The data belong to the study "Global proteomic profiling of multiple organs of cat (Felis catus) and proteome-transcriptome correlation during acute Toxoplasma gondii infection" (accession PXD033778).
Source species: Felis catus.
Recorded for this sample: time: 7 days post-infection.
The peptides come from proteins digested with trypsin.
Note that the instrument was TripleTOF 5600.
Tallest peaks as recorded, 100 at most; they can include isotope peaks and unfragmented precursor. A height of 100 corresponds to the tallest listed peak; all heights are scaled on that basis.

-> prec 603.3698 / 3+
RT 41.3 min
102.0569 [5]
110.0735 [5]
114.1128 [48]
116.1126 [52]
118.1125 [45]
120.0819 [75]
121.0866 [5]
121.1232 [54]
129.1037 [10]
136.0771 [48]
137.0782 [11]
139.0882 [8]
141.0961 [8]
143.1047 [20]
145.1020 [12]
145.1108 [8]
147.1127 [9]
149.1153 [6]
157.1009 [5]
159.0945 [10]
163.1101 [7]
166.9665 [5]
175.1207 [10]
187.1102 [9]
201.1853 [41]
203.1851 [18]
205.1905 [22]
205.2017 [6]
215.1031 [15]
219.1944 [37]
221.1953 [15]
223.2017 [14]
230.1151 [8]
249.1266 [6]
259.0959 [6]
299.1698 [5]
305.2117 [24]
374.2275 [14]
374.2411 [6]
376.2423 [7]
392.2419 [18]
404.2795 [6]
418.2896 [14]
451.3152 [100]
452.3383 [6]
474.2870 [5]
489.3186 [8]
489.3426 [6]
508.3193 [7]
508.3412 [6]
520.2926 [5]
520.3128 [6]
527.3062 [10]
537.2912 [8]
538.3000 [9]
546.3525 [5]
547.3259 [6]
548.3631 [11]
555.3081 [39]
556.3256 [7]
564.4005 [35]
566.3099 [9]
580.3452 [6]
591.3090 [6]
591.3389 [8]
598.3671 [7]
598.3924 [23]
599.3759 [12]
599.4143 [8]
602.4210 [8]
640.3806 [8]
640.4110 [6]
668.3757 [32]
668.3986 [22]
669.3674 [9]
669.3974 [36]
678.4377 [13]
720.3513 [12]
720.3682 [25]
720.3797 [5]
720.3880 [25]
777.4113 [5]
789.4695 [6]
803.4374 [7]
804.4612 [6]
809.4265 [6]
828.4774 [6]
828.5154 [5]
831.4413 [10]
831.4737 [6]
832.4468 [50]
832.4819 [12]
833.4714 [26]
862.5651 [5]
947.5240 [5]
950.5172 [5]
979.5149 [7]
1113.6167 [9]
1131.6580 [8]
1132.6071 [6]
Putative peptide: [+304.2054]-SQAEIINAILK[+304.2054] - 99%
Modifications: an iTRAQ 8-plex tag on the N-terminus and an iTRAQ 8-plex tag on K11; Calculated mass: 1807.1029 Da; Precursor mass error: -8.4 ppm; Share of listed intensity explained: 25%
Annotation: reporter ion at 114.1128; reporter ion at 116.1126; reporter ion at 118.1125; whole tag at 305.2117; b1 at 392.2419; y1 at 451.3152; b2 at 520.2926; y2 at 564.4005; b3 at 591.3389; b4 at 720.3797; b5 at 833.4714; y5 at 862.5651; b8-H2O at 1113.6167